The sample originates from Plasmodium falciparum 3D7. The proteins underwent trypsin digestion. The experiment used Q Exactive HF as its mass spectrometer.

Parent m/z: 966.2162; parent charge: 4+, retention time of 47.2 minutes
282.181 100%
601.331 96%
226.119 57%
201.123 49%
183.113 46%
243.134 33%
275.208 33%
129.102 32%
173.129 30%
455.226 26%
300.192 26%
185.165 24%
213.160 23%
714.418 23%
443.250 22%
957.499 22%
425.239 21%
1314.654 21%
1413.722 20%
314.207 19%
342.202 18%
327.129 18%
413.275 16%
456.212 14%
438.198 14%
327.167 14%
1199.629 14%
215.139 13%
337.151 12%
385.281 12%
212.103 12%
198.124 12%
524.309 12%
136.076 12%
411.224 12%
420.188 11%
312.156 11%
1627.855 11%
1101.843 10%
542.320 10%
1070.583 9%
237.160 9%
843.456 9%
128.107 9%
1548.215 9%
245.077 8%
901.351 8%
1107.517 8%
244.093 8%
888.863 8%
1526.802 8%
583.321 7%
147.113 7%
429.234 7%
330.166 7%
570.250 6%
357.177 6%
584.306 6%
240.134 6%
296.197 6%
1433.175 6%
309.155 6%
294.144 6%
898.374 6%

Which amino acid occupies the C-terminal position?
Lysine (K)

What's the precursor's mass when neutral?
First m/z − 1.00728, then × 4: 3860.836 Da.

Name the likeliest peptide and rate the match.
VTVLEPQTENSEDEENYEKTIVDELNELPNDKK - 99%

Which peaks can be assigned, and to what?
129.10: y1-H2O; 136.08: imm. Y; 147.11: y1; 173.13: a2; 183.11: b2-H2O; 185.17: internal VL-CO; 198.12: internal PQ-CO; 201.12: b2; 212.10: internal PN; 213.16: internal VL; 215.14: internal TI; 226.12: internal PQ; 243.13: internal LE; 244.09: internal EN; 245.08: internal ED; 275.21: y2; 282.18: b3-H2O; 296.20: internal TVL-H2O; 300.19: b3; 309.16: internal PQT-H2O; 314.21: internal TVL; 327.13: internal PND; 327.17: internal PQT; 342.20: internal VLE; 357.18: internal ELN; 385.28: a4; 413.28: b4; 429.23: internal TIVD; 443.25: internal TVLE; 455.23: internal PNDK; 456.21: internal EPQT; 524.31: b5-H2O; 542.32: b5; 570.25: internal PQTEN; 583.32: y5-H2O; 584.31: y5-NH3; 601.33: y5; 714.42: y6; 843.46: y7; 957.50: y8; 1070.58: y9; 1107.52: y28(3+); 1199.63: y10; 1314.65: y11; 1413.72: y12; 1433.18: y24(2+); 1526.80: y13; 1548.22: y26(2+); 1627.86: y14

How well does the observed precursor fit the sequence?
The computed m/z is 966.2155; the error is therefore +0.8 ppm.

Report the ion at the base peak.
The peak at m/z 282.181 comes from b3-H2O, that is, the first 3 residues (VTV), charge 1+ after loss of water.

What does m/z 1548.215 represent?
m/z 1548.215 is assigned as y26(2+), that is, the last 26 residues (TENSEDEENYEKTIVDELNELPNDKK), charge 2+.

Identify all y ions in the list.
y1, y2, y5, y6, y7, y8, y9, y10, y11, y12, y13, y14, y24, y26 and y28.